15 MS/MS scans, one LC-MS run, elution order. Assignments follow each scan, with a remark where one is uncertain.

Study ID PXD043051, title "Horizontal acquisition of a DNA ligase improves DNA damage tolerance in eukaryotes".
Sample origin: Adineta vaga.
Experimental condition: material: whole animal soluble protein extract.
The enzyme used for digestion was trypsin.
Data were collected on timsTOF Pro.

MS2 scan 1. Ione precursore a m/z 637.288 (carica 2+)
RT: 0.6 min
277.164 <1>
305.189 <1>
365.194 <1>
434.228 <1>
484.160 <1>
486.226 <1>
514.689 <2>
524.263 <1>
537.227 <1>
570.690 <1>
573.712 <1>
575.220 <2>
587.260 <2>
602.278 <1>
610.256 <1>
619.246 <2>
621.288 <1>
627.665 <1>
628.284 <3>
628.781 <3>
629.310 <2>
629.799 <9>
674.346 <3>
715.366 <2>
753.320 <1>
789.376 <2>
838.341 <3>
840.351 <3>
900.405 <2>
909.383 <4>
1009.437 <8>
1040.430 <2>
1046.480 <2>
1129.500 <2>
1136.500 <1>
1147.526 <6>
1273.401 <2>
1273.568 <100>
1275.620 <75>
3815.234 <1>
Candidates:
1) HGAVASDSDEASK 0.90
Modified residues: none
Elemental formula: C50H80N16O23
Bonds covered: 5 of 12
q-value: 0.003
Ion assignments:
277.164 <1> [?]
305.189 <1> [?]
365.194 <1> [b(4)]
434.228 <1> [y(4)]
484.160 <1> [?]
486.226 <1> [?]
514.689 <2> [?]
524.263 <1> [?]
537.227 <1> [?]
570.690 <1> [?]
573.712 <1> [?]
575.220 <2> [?]
587.260 <2> [?]
602.278 <1> [?]
610.256 <1> [?]
619.246 <2> [?]
621.288 <1> [?]
627.665 <1> [?]
628.284 <3> [prec-H2O^2+]
628.781 <3> [prec-NH3^2+]
629.310 <2> [?]
629.799 <9> [?]
674.346 <3> [?]
715.366 <2> [?]
753.320 <1> [?]
789.376 <2> [?]
838.341 <3> [y(8)]
840.351 <3> [b(9)]
900.405 <2> [?]
909.383 <4> [y(9)]
1009.437 <8> [?]
1040.430 <2> [b(11)]
1046.480 <2> [?]
1129.500 <2> [?]
1136.500 <1> [y(12)]
1147.526 <6> [?]
1273.401 <2> [?]
1273.568 <100> [prec]
1275.620 <75> [?]
3815.234 <1> [?]

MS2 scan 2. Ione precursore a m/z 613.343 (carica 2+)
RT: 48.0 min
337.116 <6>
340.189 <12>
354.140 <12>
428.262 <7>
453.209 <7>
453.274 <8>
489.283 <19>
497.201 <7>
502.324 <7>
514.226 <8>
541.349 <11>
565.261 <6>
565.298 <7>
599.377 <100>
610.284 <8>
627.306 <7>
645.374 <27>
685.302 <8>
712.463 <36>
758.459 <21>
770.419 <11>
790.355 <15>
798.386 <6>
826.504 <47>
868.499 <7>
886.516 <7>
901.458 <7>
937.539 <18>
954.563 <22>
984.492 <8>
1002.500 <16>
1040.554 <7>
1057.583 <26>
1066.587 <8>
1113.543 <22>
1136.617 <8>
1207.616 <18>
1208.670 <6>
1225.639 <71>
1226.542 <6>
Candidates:
1) AAEQNLPELLK 0.99
Modified residues: none
Elemental formula: C54H92N14O18
Bonds covered: 5 of 10
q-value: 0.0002
Ion assignments:
337.116 <6> [?]
340.189 <12> [internal LPE]
354.140 <12> [?]
428.262 <7> [?]
453.209 <7> [?]
453.274 <8> [internal LPEL]
489.283 <19> [?]
497.201 <7> [b(5)-NH3]
502.324 <7> [y(4)]
514.226 <8> [b(5)]
541.349 <11> [?]
565.261 <6> [?]
565.298 <7> [?]
599.377 <100> [y(5)]
610.284 <8> [b(6)-NH3]
627.306 <7> [b(6)]
645.374 <27> [?]
685.302 <8> [?]
712.463 <36> [y(6)]
758.459 <21> [?]
770.419 <11> [?]
790.355 <15> [?]
798.386 <6> [?]
826.504 <47> [y(7)]
868.499 <7> [?]
886.516 <7> [?]
901.458 <7> [?]
937.539 <18> [y(8)-NH3]
954.563 <22> [y(8)]
984.492 <8> [?]
1002.500 <16> [?]
1040.554 <7> [?]
1057.583 <26> [?]
1066.587 <8> [y(9)-NH3]
1113.543 <22> [?]
1136.617 <8> [?]
1207.616 <18> [?]
1208.670 <6> [?]
1225.639 <71> [?]
1226.542 <6> [?]

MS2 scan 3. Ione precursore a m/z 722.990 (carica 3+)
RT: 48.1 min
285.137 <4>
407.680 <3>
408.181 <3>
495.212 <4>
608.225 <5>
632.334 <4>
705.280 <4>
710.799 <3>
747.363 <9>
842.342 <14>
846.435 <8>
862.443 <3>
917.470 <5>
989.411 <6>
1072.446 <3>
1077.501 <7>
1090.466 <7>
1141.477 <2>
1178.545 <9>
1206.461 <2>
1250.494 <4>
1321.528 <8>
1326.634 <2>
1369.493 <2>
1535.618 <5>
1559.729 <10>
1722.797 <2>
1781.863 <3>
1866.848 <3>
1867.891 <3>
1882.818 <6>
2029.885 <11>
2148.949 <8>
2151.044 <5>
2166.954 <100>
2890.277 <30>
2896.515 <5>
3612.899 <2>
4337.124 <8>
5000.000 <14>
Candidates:
1) HFC(+57.02)YPHFTC(+57.02)AVDTENIR 0.99
Modified residues: carbamidomethylation on C3 and carbamidomethylation on C9
Elemental formula: C95H135N27O28S2
Bonds covered: 12 of 16
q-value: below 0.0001
Ion assignments:
285.137 <4> [b(2)]
407.680 <3> [?]
408.181 <3> [?]
495.212 <4> [b(7)^2+]
608.225 <5> [b(4)]
632.334 <4> [y(5)]
705.280 <4> [b(5)]
710.799 <3> [b(11)^2+]
747.363 <9> [y(6)]
842.342 <14> [b(6)]
846.435 <8> [y(7)]
862.443 <3> [?]
917.470 <5> [y(8)]
989.411 <6> [b(7)]
1072.446 <3> [b(8)-H2O]
1077.501 <7> [y(9)]
1090.466 <7> [b(8)]
1141.477 <2> [?]
1178.545 <9> [y(10)]
1206.461 <2> [?]
1250.494 <4> [b(9)]
1321.528 <8> [b(10)]
1326.634 <2> [?]
1369.493 <2> [?]
1535.618 <5> [b(12)]
1559.729 <10> [y(13)]
1722.797 <2> [y(14)]
1781.863 <3> [?]
1866.848 <3> [?]
1867.891 <3> [?]
1882.818 <6> [y(15)]
2029.885 <11> [y(16)]
2148.949 <8> [?]
2151.044 <5> [?]
2166.954 <100> [prec]
2890.277 <30> [?]
2896.515 <5> [?]
3612.899 <2> [?]
4337.124 <8> [?]
5000.000 <14> [?]

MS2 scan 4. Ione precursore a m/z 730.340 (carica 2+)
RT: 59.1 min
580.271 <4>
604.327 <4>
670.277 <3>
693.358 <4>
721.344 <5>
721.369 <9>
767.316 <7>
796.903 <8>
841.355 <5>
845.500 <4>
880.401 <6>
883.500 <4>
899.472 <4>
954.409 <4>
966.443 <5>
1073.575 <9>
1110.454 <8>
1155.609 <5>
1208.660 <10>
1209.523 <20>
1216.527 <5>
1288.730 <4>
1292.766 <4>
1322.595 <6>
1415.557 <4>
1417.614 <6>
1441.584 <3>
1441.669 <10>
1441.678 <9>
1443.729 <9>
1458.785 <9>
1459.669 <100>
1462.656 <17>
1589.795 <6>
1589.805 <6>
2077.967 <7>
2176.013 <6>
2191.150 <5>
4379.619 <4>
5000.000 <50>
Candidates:
1) HIVDDIMSQMDR 0.90
Modified residues: none
Elemental formula: C59H98N18O21S2
Bonds covered: 5 of 11
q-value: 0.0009
Ion assignments:
580.271 <4> [b(5)]
604.327 <4> [?]
670.277 <3> [?]
693.358 <4> [b(6)]
721.344 <5> [?]
721.369 <9> [?]
767.316 <7> [y(6)]
796.903 <8> [?]
841.355 <5> [?]
845.500 <4> [?]
880.401 <6> [y(7)]
883.500 <4> [?]
899.472 <4> [?]
954.409 <4> [?]
966.443 <5> [?]
1073.575 <9> [?]
1110.454 <8> [y(9)]
1155.609 <5> [?]
1208.660 <10> [?]
1209.523 <20> [y(10)]
1216.527 <5> [?]
1288.730 <4> [?]
1292.766 <4> [?]
1322.595 <6> [y(11)]
1415.557 <4> [?]
1417.614 <6> [?]
1441.584 <3> [?]
1441.669 <10> [?]
1441.678 <9> [?]
1443.729 <9> [?]
1458.785 <9> [?]
1459.669 <100> [prec]
1462.656 <17> [?]
1589.795 <6> [?]
1589.805 <6> [?]
2077.967 <7> [?]
2176.013 <6> [?]
2191.150 <5> [?]
4379.619 <4> [?]
5000.000 <50> [?]

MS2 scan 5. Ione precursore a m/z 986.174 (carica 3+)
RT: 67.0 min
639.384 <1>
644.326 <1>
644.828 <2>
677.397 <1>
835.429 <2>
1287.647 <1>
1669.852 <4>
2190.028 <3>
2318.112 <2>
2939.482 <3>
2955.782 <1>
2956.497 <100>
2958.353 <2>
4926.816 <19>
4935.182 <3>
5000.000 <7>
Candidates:
1) NGLLQIKPNEGDKFDPNFHDALFQAK 0.60
Ion assignments:
639.384 <1> [b(6)]
644.326 <1> [y(11)^2+]
644.828 <2> [y(11)^2+ M+1]
677.397 <1> [y(6)]
835.429 <2> [b(15)^2+]
1287.647 <1> [y(11)]
1669.852 <4> [b(15)]
2190.028 <3> [y(19)]
2318.112 <2> [y(20)]
2939.482 <3> [?]
2955.782 <1> [?]
2956.497 <100> [prec]
2958.353 <2> [?]
4926.816 <19> [?]
4935.182 <3> [?]
5000.000 <7> [?]

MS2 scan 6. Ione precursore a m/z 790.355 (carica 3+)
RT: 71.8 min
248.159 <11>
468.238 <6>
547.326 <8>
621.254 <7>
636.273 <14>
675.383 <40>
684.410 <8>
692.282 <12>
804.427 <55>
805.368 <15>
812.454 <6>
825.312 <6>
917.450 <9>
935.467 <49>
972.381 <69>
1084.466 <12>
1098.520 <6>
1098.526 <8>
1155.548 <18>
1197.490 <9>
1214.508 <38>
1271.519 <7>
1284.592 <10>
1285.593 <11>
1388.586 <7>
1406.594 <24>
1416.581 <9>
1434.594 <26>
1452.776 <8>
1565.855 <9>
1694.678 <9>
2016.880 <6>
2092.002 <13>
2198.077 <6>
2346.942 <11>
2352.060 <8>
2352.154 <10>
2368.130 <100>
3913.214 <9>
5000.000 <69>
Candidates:
1) FGENHGNTDIEGYMEGAWLTK 0.90
Modified residues: none
Elemental formula: C104H149N27O35S
Bonds covered: 9 of 20
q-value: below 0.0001
Protein: Possible xylosidase/arabinosidase-like protein (B3G489)
Ion assignments:
248.159 <11> [y(2)]
468.238 <6> [y(8)^2+]
547.326 <8> [y(4)]
621.254 <7> [?]
636.273 <14> [b(12)^2+]
675.383 <40> [y(6)]
684.410 <8> [?]
692.282 <12> [?]
804.427 <55> [y(7)]
805.368 <15> [?]
812.454 <6> [?]
825.312 <6> [?]
917.450 <9> [y(8)-H2O]
935.467 <49> [y(8)]
972.381 <69> [b(9)]
1084.466 <12> [?]
1098.520 <6> [?]
1098.526 <8> [y(9)]
1155.548 <18> [y(10)]
1197.490 <9> [b(11)-NH3]
1214.508 <38> [b(11)]
1271.519 <7> [b(12)]
1284.592 <10> [y(11)]
1285.593 <11> [y(11) M+1]
1388.586 <7> [?]
1406.594 <24> [a(13)]
1416.581 <9> [b(13)-H2O]
1434.594 <26> [b(13)]
1452.776 <8> [?]
1565.855 <9> [?]
1694.678 <9> [b(15)]
2016.880 <6> [?]
2092.002 <13> [?]
2198.077 <6> [?]
2346.942 <11> [?]
2352.060 <8> [?]
2352.154 <10> [?]
2368.130 <100> [?]
3913.214 <9> [?]
5000.000 <69> [?]

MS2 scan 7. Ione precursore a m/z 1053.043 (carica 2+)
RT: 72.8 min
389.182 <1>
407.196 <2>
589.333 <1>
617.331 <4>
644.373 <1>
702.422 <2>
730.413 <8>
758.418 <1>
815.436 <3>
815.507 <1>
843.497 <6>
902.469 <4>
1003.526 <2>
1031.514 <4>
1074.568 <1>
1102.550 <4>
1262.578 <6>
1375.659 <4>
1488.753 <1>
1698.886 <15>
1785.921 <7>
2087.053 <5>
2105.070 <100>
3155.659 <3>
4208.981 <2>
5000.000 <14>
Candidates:
1) YGVSPLLLC(+57.02)AESGNQELVR 0.99
Modified residues: carbamidomethylation on C9
Elemental formula: C91H149N25O30S
Bonds covered: 11 of 18
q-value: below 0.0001
Ion assignments:
389.182 <1> [b(4)-H2O]
407.196 <2> [b(4)]
589.333 <1> [a(6)]
617.331 <4> [b(6)]
644.373 <1> [y(5)]
702.422 <2> [a(7)]
730.413 <8> [b(7)]
758.418 <1> [y(6)]
815.436 <3> [y(7)]
815.507 <1> [a(8)]
843.497 <6> [b(8)]
902.469 <4> [y(8)]
1003.526 <2> [b(9)]
1031.514 <4> [y(9)]
1074.568 <1> [b(10)]
1102.550 <4> [y(10)]
1262.578 <6> [y(11)]
1375.659 <4> [y(12)]
1488.753 <1> [y(13)]
1698.886 <15> [y(15)]
1785.921 <7> [y(16)]
2087.053 <5> [?]
2105.070 <100> [prec]
3155.659 <3> [?]
4208.981 <2> [?]
5000.000 <14> [?]

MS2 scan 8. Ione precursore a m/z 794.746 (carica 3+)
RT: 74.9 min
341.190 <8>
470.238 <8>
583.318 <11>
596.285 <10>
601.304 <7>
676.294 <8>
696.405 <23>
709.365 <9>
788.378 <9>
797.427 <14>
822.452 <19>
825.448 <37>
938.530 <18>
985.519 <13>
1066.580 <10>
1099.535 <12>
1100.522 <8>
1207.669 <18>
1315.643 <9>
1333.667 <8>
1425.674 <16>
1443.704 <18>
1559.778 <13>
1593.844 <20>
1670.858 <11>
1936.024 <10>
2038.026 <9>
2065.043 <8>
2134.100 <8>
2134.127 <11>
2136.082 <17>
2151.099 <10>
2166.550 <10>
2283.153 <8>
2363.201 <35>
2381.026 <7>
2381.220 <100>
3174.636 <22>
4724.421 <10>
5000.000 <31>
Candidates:
1) VFAENDIGISEPLELEHAVTAK 0.90
Modified residues: none
Elemental formula: C106H168N26O36
Bonds covered: 6 of 21
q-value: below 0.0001
Ion assignments:
341.190 <8> [?]
470.238 <8> [?]
583.318 <11> [?]
596.285 <10> [?]
601.304 <7> [?]
676.294 <8> [b(6)]
696.405 <23> [?]
709.365 <9> [?]
788.378 <9> [?]
797.427 <14> [y(15)^2+]
822.452 <19> [?]
825.448 <37> [?]
938.530 <18> [?]
985.519 <13> [?]
1066.580 <10> [?]
1099.535 <12> [?]
1100.522 <8> [?]
1207.669 <18> [y(11)]
1315.643 <9> [?]
1333.667 <8> [?]
1425.674 <16> [?]
1443.704 <18> [?]
1559.778 <13> [?]
1593.844 <20> [y(15)]
1670.858 <11> [?]
1936.024 <10> [?]
2038.026 <9> [?]
2065.043 <8> [y(19)]
2134.100 <8> [?]
2134.127 <11> [?]
2136.082 <17> [y(20)]
2151.099 <10> [?]
2166.550 <10> [?]
2283.153 <8> [y(21)]
2363.201 <35> [?]
2381.026 <7> [?]
2381.220 <100> [?]
3174.636 <22> [?]
4724.421 <10> [?]
5000.000 <31> [?]

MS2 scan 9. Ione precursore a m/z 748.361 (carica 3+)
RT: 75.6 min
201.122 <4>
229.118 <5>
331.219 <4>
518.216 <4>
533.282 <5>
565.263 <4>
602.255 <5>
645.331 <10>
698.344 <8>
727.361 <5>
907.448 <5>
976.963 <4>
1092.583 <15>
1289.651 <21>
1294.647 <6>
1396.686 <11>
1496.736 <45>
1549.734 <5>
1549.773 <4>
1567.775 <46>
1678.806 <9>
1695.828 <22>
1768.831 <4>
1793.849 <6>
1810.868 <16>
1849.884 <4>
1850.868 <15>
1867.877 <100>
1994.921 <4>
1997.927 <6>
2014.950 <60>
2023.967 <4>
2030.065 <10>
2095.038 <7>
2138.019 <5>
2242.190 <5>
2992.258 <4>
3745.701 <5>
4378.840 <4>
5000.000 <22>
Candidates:
1) DLFGDQATTSDALLFDSDRR 0.99
Modified residues: none
Elemental formula: C95H147N27O36
Bonds covered: 11 of 19
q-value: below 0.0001
Ion assignments:
201.122 <4> [a(2)]
229.118 <5> [b(2)]
331.219 <4> [y(2)]
518.216 <4> [?]
533.282 <5> [y(4)]
565.263 <4> [?]
602.255 <5> [?]
645.331 <10> [?]
698.344 <8> [y(12)^2+]
727.361 <5> [?]
907.448 <5> [?]
976.963 <4> [?]
1092.583 <15> [y(9)]
1289.651 <21> [?]
1294.647 <6> [y(11)]
1396.686 <11> [?]
1496.736 <45> [y(13)]
1549.734 <5> [?]
1549.773 <4> [y(14)-H2O]
1567.775 <46> [y(14)]
1678.806 <9> [y(15)-NH3]
1695.828 <22> [y(15)]
1768.831 <4> [?]
1793.849 <6> [y(16)-NH3]
1810.868 <16> [y(16)]
1849.884 <4> [y(17)-H2O]
1850.868 <15> [y(17)-NH3]
1867.877 <100> [y(17)]
1994.921 <4> [?]
1997.927 <6> [y(18)-NH3]
2014.950 <60> [y(18)]
2023.967 <4> [?]
2030.065 <10> [?]
2095.038 <7> [?]
2138.019 <5> [?]
2242.190 <5> [?]
2992.258 <4> [?]
3745.701 <5> [?]
4378.840 <4> [?]
5000.000 <22> [?]

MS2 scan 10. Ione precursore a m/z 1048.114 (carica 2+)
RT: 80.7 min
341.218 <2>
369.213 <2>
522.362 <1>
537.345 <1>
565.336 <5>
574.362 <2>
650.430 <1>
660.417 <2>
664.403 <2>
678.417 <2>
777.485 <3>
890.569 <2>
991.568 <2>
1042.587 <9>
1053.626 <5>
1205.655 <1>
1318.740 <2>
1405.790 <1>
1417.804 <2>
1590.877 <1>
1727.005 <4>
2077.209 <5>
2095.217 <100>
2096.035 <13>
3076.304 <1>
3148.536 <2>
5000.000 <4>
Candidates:
1) LPGTPVIVLYPNTGVSIVQK 0.90
Modified residues: none
Elemental formula: C98H163N23O27
Bonds covered: 7 of 19
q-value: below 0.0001
Ion assignments:
341.218 <2> [a(4)]
369.213 <2> [b(4)]
522.362 <1> [internal PVIVL]
537.345 <1> [?]
565.336 <5> [b(6)]
574.362 <2> [?]
650.430 <1> [?]
660.417 <2> [?]
664.403 <2> [?]
678.417 <2> [b(7)]
777.485 <3> [b(8)]
890.569 <2> [b(9)]
991.568 <2> [y(19)^2+]
1042.587 <9> [y(10)]
1053.626 <5> [b(10)]
1205.655 <1> [y(11)]
1318.740 <2> [y(12)]
1405.790 <1> [?]
1417.804 <2> [y(13)]
1590.877 <1> [b(16)-H2O]
1727.005 <4> [y(16)]
2077.209 <5> [?]
2095.217 <100> [prec]
2096.035 <13> [?]
3076.304 <1> [?]
3148.536 <2> [?]
5000.000 <4> [?]

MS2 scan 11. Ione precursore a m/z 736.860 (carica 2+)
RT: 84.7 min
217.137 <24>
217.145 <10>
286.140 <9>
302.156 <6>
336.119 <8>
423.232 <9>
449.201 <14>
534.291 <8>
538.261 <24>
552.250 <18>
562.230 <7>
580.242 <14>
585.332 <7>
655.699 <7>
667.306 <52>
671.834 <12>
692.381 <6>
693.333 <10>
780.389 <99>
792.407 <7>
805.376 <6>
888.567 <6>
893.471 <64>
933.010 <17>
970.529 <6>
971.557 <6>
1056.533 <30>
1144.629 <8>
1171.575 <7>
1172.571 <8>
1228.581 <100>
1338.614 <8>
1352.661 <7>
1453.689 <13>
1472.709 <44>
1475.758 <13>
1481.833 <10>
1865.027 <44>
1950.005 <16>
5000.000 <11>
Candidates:
1) MIGDYLLEDFTR 0.99
Modified residues: none
Elemental formula: C66H101N15O21S
Bonds covered: 8 of 11
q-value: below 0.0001
Ion assignments:
217.137 <24> [a(2)]
217.145 <10> [?]
286.140 <9> [internal IGD]
302.156 <6> [b(3)]
336.119 <8> [internal GDY]
423.232 <9> [y(3)]
449.201 <14> [internal IGDY]
534.291 <8> [?]
538.261 <24> [y(4)]
552.250 <18> [a(5)]
562.230 <7> [b(5)-H2O]
580.242 <14> [b(5)]
585.332 <7> [?]
655.699 <7> [?]
667.306 <52> [y(5)]
671.834 <12> [?]
692.381 <6> [?]
693.333 <10> [b(6)]
780.389 <99> [y(6)]
792.407 <7> [?]
805.376 <6> [?]
888.567 <6> [?]
893.471 <64> [y(7)]
933.010 <17> [?]
970.529 <6> [?]
971.557 <6> [?]
1056.533 <30> [y(8)]
1144.629 <8> [?]
1171.575 <7> [y(9)]
1172.571 <8> [y(9) M+1]
1228.581 <100> [y(10)]
1338.614 <8> [?]
1352.661 <7> [?]
1453.689 <13> [?]
1472.709 <44> [prec]
1475.758 <13> [?]
1481.833 <10> [?]
1865.027 <44> [?]
1950.005 <16> [?]
5000.000 <11> [?]

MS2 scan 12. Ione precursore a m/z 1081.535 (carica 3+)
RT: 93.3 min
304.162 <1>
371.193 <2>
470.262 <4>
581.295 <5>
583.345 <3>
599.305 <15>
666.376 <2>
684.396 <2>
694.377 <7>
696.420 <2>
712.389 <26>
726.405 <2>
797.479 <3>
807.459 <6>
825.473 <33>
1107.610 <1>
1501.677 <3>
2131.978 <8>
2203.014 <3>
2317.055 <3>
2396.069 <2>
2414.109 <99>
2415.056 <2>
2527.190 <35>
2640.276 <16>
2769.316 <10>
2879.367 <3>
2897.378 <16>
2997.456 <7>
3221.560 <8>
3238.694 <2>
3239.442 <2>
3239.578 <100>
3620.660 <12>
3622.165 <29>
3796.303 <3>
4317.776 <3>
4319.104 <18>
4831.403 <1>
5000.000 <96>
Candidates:
1) ELVREVLPNASESAFVWFGNYSAEKDER 0.60
Ion assignments:
304.162 <1> [y(2)]
371.193 <2> [?]
470.262 <4> [?]
581.295 <5> [?]
583.345 <3> [?]
599.305 <15> [?]
666.376 <2> [?]
684.396 <2> [?]
694.377 <7> [?]
696.420 <2> [?]
712.389 <26> [?]
726.405 <2> [b(6)]
797.479 <3> [?]
807.459 <6> [?]
825.473 <33> [?]
1107.610 <1> [?]
1501.677 <3> [y(12)]
2131.978 <8> [?]
2203.014 <3> [?]
2317.055 <3> [?]
2396.069 <2> [?]
2414.109 <99> [?]
2415.056 <2> [?]
2527.190 <35> [?]
2640.276 <16> [?]
2769.316 <10> [?]
2879.367 <3> [?]
2897.378 <16> [?]
2997.456 <7> [?]
3221.560 <8> [?]
3238.694 <2> [?]
3239.442 <2> [?]
3239.578 <100> [?]
3620.660 <12> [?]
3622.165 <29> [?]
3796.303 <3> [?]
4317.776 <3> [?]
4319.104 <18> [?]
4831.403 <1> [?]
5000.000 <96> [?]

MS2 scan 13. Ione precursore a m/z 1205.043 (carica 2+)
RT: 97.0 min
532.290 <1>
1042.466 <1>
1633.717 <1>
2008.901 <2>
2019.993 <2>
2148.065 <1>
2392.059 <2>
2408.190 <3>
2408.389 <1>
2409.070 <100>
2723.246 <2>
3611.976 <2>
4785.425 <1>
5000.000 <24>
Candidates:
1) DVWFLDHEYLENMYTMFR 0.60
Ion assignments:
532.290 <1> [?]
1042.466 <1> [b(8)]
1633.717 <1> [y(12)]
2008.901 <2> [y(15)]
2019.993 <2> [?]
2148.065 <1> [?]
2392.059 <2> [?]
2408.190 <3> [?]
2408.389 <1> [?]
2409.070 <100> [prec]
2723.246 <2> [?]
3611.976 <2> [?]
4785.425 <1> [?]
5000.000 <24> [?]

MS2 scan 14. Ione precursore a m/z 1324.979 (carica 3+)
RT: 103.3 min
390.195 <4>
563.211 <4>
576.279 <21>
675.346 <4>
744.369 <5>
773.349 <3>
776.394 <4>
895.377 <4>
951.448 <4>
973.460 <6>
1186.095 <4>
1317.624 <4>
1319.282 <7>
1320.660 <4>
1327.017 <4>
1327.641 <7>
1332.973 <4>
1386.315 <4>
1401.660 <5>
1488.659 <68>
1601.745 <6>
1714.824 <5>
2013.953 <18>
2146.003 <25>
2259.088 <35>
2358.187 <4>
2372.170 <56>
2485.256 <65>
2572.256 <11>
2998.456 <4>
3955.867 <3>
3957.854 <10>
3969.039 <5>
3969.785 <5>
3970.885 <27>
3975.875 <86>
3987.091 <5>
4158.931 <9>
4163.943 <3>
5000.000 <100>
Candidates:
1) EDGFNPISIEEAVSQGDILMLLIPDEDQQTVWNEK 0.90
Modified residues: none
Elemental formula: C174H270N42O62S
Bonds covered: 12 of 34
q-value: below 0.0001
Protein: Acetohydroxy-acid reductoisomerase (ilv3, A0A4V6MB81)
Ion assignments:
390.195 <4> [y(3)]
563.211 <4> [b(5)]
576.279 <21> [y(4)]
675.346 <4> [y(5)]
744.369 <5> [?]
773.349 <3> [b(7)]
776.394 <4> [y(6)]
895.377 <4> [?]
951.448 <4> [?]
973.460 <6> [b(9)]
1186.095 <4> [?]
1317.624 <4> [?]
1319.282 <7> [?]
1320.660 <4> [?]
1327.017 <4> [?]
1327.641 <7> [?]
1332.973 <4> [?]
1386.315 <4> [?]
1401.660 <5> [b(13)]
1488.659 <68> [?]
1601.745 <6> [y(13)]
1714.824 <5> [y(14)]
2013.953 <18> [?]
2146.003 <25> [b(20)]
2259.088 <35> [b(21)]
2358.187 <4> [?]
2372.170 <56> [b(22)]
2485.256 <65> [b(23)]
2572.256 <11> [y(22)]
2998.456 <4> [?]
3955.867 <3> [?]
3957.854 <10> [?]
3969.039 <5> [?]
3969.785 <5> [?]
3970.885 <27> [?]
3975.875 <86> [?]
3987.091 <5> [?]
4158.931 <9> [?]
4163.943 <3> [?]
5000.000 <100> [?]

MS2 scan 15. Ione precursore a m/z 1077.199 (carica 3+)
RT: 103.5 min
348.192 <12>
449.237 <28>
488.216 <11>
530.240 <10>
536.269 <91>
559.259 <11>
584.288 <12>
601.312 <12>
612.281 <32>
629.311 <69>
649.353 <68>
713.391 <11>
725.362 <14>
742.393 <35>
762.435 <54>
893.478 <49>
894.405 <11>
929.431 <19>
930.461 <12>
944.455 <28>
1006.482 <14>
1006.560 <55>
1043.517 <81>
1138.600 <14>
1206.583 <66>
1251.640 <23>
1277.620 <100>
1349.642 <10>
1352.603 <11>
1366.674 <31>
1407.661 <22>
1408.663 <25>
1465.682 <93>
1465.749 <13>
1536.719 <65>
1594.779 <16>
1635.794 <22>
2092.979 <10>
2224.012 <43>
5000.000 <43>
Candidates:
1) IAC(+57.02)ANVLSDVYAMGAVEVDNMLMLLSTSNK 0.99
Modified residues: carbamidomethylation on C3
Elemental formula: C137H229N35O46S4
Bonds covered: 22 of 29
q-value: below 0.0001
Ion assignments:
348.192 <12> [y(3)]
449.237 <28> [y(4)]
488.216 <11> [?]
530.240 <10> [b(5)]
536.269 <91> [y(5)]
559.259 <11> [?]
584.288 <12> [?]
601.312 <12> [a(6)]
612.281 <32> [b(6)-NH3]
629.311 <69> [b(6)]
649.353 <68> [y(6)]
713.391 <11> [?]
725.362 <14> [b(7)-NH3]
742.393 <35> [b(7)]
762.435 <54> [y(7)]
893.478 <49> [y(8)]
894.405 <11> [?]
929.431 <19> [?]
930.461 <12> [?]
944.455 <28> [b(9)]
1006.482 <14> [?]
1006.560 <55> [y(9)]
1043.517 <81> [b(10)]
1138.600 <14> [?]
1206.583 <66> [b(11)]
1251.640 <23> [y(11)]
1277.620 <100> [b(12)]
1349.642 <10> [y(12)-NH3]
1352.603 <11> [?]
1366.674 <31> [y(12)]
1407.661 <22> [?]
1408.663 <25> [b(13)]
1465.682 <93> [b(14)]
1465.749 <13> [y(13)]
1536.719 <65> [b(15)]
1594.779 <16> [y(14)]
1635.794 <22> [b(16)]
2092.979 <10> [b(20)]
2224.012 <43> [b(21)]
5000.000 <43> [?]